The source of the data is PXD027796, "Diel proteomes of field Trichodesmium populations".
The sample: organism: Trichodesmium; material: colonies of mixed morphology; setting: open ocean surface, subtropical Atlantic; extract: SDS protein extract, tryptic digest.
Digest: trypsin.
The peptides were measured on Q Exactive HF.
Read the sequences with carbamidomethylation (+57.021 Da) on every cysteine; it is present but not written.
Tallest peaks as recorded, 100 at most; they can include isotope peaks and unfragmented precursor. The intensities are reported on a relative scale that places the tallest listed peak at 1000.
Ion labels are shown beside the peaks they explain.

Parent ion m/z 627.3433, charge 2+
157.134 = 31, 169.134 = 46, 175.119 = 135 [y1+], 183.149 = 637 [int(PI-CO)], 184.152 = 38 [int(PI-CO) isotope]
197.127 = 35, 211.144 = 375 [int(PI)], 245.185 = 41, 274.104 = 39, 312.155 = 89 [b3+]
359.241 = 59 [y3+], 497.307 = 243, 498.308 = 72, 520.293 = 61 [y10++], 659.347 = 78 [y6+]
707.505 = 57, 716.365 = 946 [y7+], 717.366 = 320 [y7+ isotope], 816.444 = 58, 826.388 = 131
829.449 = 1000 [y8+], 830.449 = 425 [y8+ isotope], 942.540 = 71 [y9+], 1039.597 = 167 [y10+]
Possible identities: {"VDPILGGNEALR": "secure"}
Modifications: none; Precursor mass error: -4.4 ppm; Cleavages seen: 7 of 11; Neutral mass: 1252.672 Da